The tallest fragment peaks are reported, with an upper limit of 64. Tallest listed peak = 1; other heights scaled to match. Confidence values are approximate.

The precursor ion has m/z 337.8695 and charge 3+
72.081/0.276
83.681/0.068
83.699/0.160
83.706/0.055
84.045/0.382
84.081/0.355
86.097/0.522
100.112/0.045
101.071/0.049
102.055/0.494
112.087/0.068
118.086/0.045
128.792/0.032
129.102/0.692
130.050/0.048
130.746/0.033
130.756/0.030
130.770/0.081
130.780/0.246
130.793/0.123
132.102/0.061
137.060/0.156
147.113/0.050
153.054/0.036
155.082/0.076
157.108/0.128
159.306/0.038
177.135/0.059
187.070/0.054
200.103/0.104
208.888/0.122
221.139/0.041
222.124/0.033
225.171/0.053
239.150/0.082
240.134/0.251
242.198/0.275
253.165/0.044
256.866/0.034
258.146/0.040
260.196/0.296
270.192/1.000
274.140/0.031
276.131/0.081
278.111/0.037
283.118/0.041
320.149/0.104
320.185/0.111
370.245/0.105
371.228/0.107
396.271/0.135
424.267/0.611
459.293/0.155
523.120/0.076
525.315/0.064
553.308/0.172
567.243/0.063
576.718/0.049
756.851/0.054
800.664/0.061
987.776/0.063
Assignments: 132.102 is y1 +I, 260.196 is y2 +K, 459.293 is y4 +AQ, 270.192 is b2 +RL, 424.267 is b4 +PG, 553.308 is b5 +E, 370.245 is y3-H2O, 371.228 is y3-NH3, 253.165 is b2-NH3, 242.198 is a2, 396.271 is a4, 525.315 is a5, 84.045 is Imm-E-H2O, 84.081 is Imm-K-NH3, 86.097 is Imm-L/I, 101.071 is Imm-Q, 102.055 is Imm-E, 112.087 is Imm-R-NH3
Peptide call: RLPGEAQKI 0.99
Formula: C44H78N14O13; Error: -0.6 ppm; Backbone bonds with an ion: 5 of 8; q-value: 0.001; Precursor neutral mass: 1010.587 Da; Order not shown by the fragments: R1-L2, P3-G4, A6-Q7

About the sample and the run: The sample was taken from Homo sapiens. Sample conditions: material: leukemic blasts; clinical group: acute myeloid leukemia; extract: MHC class I peptides. Proteolytic digestion was not part of the sample preparation. MS/MS acquired on Q Exactive HF.